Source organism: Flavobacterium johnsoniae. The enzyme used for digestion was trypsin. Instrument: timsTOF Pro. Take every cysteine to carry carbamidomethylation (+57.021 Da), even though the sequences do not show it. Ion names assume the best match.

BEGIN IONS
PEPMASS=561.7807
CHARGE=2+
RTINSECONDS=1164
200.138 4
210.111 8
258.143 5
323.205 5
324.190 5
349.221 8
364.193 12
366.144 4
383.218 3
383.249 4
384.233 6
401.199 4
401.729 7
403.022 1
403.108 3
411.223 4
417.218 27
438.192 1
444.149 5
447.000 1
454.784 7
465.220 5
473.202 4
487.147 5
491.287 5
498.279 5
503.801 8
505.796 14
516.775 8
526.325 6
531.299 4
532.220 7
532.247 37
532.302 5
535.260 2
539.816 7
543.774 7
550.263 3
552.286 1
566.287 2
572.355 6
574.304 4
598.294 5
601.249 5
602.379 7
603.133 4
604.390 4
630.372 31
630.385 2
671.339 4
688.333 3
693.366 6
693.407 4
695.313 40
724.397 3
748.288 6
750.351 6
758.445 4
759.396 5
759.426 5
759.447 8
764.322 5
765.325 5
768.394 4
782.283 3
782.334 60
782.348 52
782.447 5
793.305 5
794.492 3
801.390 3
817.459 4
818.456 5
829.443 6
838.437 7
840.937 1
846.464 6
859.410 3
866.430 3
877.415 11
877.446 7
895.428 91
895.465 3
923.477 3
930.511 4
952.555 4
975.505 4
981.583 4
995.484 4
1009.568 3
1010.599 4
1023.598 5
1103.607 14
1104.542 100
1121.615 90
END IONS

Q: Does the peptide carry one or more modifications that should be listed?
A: No, none.

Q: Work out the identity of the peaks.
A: 200.138: a2, 323.205: b3-H2O, 324.190: b3-NH3, 411.223: b4-NH3, 417.218: y3, 532.247: y4, 688.333: b6-H2O, 695.313: y5, 764.322: y6-H2O, 765.325: y6-NH3, 782.348: y6, 877.415: y7-H2O, 895.428: y7

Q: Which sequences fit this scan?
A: QVLSYDNQR (99%)

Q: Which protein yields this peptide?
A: Alginate export (SAMN05444388_102158, A0A1M5ILD4), residues 116 to 124 (not unique: other genes encoding it, 1).

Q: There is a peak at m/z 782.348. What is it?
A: Peak at m/z 782.348, assigned y6: the last 6 residues (SYDNQR), charge 1+.

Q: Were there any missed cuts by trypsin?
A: No site was missed.